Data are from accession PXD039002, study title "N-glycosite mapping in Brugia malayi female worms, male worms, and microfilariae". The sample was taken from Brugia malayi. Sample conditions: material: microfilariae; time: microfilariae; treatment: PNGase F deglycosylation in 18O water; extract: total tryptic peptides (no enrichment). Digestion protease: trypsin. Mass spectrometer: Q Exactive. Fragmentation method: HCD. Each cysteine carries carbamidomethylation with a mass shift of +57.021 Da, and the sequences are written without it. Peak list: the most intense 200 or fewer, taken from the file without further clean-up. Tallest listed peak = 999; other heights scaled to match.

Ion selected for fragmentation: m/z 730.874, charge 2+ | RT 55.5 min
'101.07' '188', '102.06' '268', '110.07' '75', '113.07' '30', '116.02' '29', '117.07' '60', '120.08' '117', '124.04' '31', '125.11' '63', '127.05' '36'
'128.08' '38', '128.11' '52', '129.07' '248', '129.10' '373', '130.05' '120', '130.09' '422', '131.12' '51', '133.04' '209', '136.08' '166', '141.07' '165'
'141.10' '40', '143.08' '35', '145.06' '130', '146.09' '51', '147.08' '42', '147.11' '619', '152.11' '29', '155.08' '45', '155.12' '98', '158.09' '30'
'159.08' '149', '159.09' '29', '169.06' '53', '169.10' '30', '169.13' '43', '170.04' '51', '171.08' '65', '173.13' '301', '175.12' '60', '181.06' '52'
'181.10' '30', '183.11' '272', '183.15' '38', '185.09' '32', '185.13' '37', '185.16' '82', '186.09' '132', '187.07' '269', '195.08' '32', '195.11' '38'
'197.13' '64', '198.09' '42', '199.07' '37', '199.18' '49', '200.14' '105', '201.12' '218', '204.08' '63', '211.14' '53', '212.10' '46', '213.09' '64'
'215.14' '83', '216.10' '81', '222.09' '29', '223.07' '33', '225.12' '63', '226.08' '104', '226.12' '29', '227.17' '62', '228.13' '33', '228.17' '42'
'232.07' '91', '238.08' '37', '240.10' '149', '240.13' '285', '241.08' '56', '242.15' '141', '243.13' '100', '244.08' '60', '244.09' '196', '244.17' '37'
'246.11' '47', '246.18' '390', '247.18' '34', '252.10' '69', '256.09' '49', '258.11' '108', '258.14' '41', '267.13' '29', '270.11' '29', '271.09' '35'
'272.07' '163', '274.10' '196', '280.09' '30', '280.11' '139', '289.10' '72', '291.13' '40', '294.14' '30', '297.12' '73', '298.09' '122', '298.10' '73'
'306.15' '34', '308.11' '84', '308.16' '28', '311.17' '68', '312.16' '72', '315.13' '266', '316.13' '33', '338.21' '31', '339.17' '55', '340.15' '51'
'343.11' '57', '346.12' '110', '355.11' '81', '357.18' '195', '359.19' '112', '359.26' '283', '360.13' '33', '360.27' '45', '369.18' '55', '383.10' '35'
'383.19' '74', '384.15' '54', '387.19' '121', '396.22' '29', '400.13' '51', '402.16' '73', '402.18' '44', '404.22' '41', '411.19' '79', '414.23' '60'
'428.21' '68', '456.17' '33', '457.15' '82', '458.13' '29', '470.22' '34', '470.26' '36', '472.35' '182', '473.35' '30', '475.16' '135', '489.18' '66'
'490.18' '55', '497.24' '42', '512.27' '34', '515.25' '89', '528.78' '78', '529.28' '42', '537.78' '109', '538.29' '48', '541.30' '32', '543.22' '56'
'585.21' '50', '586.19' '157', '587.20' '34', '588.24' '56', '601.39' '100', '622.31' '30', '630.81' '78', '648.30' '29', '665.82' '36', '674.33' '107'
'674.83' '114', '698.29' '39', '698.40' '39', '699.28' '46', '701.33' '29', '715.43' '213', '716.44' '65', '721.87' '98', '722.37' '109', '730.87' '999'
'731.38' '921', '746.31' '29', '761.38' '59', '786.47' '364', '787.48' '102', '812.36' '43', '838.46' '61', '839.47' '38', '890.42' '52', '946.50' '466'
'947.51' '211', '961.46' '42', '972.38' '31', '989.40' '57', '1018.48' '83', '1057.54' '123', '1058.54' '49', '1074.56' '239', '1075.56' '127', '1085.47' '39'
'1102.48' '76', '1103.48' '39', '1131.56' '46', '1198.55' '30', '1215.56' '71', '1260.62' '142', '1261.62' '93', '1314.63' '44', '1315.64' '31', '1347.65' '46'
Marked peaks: 147.11 is y1, 246.18 is y2, 359.26 is y3, 472.35 is y4, 601.39 is y5, 715.43 is y6, 786.47 is y7, 946.50 is y8, 1074.56 is y9, 537.78 is y9++, 1260.62 is y11, 630.81 is y11++, 1347.65 is y12, 674.33 is y12++, 201.12 is b2, 258.14 is b3, 387.19 is b4, 515.25 is b5, 746.31 is b7, 989.40 is b9, 1102.48 is b10, 1215.56 is b11, 1314.63 is b12, 129.10 is y1-H2O, 130.09 is y1-NH3, 228.17 is y2-H2O, 698.40 is y6-NH3, 1057.54 is y9-NH3, 528.78 is y9-H2O++, 622.31 is y11-NH3++, 665.82 is y12-NH3++, 183.11 is b2-H2O, 240.13 is b3-H2O, 369.18 is b4-H2O, 497.24 is b5-H2O, 972.38 is b9-NH3, 1198.55 is b11-NH3, 173.13 is a2, 359.19 is a4, 721.87 is prec-H2O++, 722.37 is prec-NH3++, 730.87 is prec++, 117.07 is int. SG-CO, 127.05 is int. SG-H2O, 145.06 is int. SG, 158.09 is int. AN-CO, 159.08 is int. GE-CO, 169.06 is int. GE-H2O, 186.09 is int. AN, 187.07 is int. GE, 199.18 is int. LL-CO, 204.08 is int. CA-CO, 215.14 is int. EL-CO, 216.10 is int. NE-CO, 225.12 is int. EL-H2O, 226.08 is int. NE-H2O, 227.17 is int. LL, 232.07 is int. CA, 240.10 is int. EQ-H2O, 243.13 is int. EL, 244.09 is int. NE, 256.09 is int. SGE-H2O, 258.11 is int. EQ, 274.10 is int. SGE, 289.10 is int. QC, 297.12 is int. GEQ-H2O, 315.13 is int. GEQ, 339.17 is int. NEL-H2O, 346.12 is int. CAN, 357.18 is int. NEL, 360.13 is int. QCA, 402.16 is int. SGEQ, 428.21 is int. ANEL, 470.26 is int. NELL, 475.16 is int. GEQC, 489.18 is int. EQCA, 101.07 is imm. Q, 102.06 is imm. E, 133.04 is imm. C(cam), 247.18 is y2 iso1, 316.13 is int. GEQ iso1, 360.27 is y3 iso1, 473.35 is y4 iso1, 529.28 is y9-H2O++ iso1, 538.29 is y9++ iso1, 674.83 is y12++ iso1, 716.44 is y6 iso1, 731.38 is prec++ iso1, 787.48 is y7 iso1, 947.51 is y8 iso1, 1058.54 is y9-NH3 iso1, 1075.56 is y9 iso1, 1103.48 is b10 iso1, 1261.62 is y11 iso1, 1315.64 is b12 iso1
Best hit: LSGEQCANELLVK
Probability: 0.99
Close rivals: none close
Matched intensity: 69% | Backbone bonds with an ion: 12 of 12 | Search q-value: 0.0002